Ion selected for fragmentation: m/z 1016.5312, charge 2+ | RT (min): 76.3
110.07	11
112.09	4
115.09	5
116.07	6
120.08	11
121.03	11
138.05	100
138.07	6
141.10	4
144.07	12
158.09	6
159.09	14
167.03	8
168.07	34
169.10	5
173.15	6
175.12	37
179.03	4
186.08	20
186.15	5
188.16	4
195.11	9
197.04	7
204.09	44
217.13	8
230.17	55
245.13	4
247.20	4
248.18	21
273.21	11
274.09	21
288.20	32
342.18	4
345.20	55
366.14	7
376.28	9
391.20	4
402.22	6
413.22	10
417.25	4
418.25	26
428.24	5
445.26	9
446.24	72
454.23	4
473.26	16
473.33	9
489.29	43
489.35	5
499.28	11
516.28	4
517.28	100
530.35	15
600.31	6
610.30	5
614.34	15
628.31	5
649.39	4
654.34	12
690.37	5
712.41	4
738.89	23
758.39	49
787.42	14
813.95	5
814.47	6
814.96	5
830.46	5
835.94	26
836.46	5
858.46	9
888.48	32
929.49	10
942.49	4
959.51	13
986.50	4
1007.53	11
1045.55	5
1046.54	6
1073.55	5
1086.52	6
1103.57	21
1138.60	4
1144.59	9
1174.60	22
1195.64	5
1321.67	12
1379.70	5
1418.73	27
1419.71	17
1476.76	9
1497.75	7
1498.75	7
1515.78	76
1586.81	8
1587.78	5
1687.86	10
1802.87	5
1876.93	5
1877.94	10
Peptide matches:
* [TMT6plex]-DTAPPFAGSAPSSSLELR [near certain, 99%]
Mods: a TMT 6/10/11-plex tag on the N-terminus | Chemical formula: C86[13C]4H143N22[15N]O30 | Error: +0.1 ppm | Share of listed intensity explained: 58% | Bonds covered: 13 of 17 | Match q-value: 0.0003 | Source protein: Alpha-1-B glycoprotein (A1BG, A0A8I3MIF9) | Position in protein: 476-493 | Measured neutral mass: 2031.048 Da | Stretches of unproven order: P11-L15
Fragment ions:
R-NH3 immonium 112.09
F immonium 120.08
int AP-CO 141.10
y1-NH3+ 158.09
int AP 169.10
y1+ 175.12
int PP 195.11
int PF-CO 217.13
intact tag 230.17
int PF 245.13
y2+ 288.20
int PPF 342.18
b1+ 345.20
int APPF 413.22
y3+ 417.25
a2+ 418.25
b2-H2O+ 428.24
b2+ 446.24
a3+ 489.29
b3-H2O+ 499.28
b3+ 517.28
b4+ 614.34
y15++ 758.39
a6+ 830.46
b6+ 858.46
y8+ 888.48
b7+ 929.49
y9-NH3+ 942.49
y9+ 959.51
p-H2O++ 1007.53
a9+ 1045.55
y10+ 1046.54
b9+ 1073.55
y11+ 1103.57
b10+ 1144.59
y12+ 1174.60
y13+ 1321.67
y14+ 1418.73
y15-H2O+ 1497.75
y15-NH3+ 1498.75
y15+ 1515.78
y16+ 1586.81
y17+ 1687.86

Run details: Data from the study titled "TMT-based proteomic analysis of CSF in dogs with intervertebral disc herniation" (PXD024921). Source species: Canis lupus familiaris. Recorded for this sample: material: cerebrospinal fluid; multiplexed groups: intervertebral disc herniation and healthy control, with pooled internal standard. The peptides come from proteins digested with trypsin. For these measurements the instrument was Q Exactive Plus.